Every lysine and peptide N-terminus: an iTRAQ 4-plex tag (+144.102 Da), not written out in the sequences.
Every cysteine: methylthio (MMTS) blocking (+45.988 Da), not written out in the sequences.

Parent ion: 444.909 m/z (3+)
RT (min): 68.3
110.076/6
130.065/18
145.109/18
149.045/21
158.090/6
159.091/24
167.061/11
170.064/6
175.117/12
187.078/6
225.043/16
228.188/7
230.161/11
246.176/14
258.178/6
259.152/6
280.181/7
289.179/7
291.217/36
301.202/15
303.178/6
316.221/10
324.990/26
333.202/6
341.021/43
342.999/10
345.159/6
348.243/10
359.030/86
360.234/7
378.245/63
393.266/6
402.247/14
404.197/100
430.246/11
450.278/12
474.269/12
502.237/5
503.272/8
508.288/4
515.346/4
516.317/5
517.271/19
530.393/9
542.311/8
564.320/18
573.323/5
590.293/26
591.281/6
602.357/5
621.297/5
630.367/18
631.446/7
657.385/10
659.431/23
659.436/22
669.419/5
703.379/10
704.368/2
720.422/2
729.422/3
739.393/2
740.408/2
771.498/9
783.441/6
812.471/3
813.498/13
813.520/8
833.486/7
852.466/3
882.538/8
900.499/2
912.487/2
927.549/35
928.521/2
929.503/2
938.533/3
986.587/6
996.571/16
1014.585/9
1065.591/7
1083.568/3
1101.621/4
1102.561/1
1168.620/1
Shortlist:
1. GSDLLIADTAGR | 99%
Elemental formula: C53[13C]3H97N16[15N]O20
Monoisotopic mass: 1331.7167 Da
Intensity explained: 21%
Cleavages seen: 7 of 11
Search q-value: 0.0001
Taxon: Acidithiobacillus ferrooxidans
Order not shown by the fragments: G1-D3, A7-D8, A10-G11
Interpreted peaks:
ion	m/z
b(3)	404.197
y(6)	590.293
b(4)	517.271
tag ion	145.109
b(5)	630.367
y(1)	175.117
y(7)	703.379
y(3)	303.178
y(1)-NH3	158.090
y(5)-NH3	502.237
b(10)-H2O	1083.568
b(8)	929.503

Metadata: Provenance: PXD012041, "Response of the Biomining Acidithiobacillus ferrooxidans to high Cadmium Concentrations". Species: Acidithiobacillus ferrooxidans ATCC 53993. The sample: strain: ATCC 53993; material: cells; itraq mix: control (114), adapted to 100 mM CdSO4 (115), 60 min shock in 75 mM CdSO4 (116). Protein cleavage by trypsin. The experiment used TripleTOF 5600 as its mass spectrometer.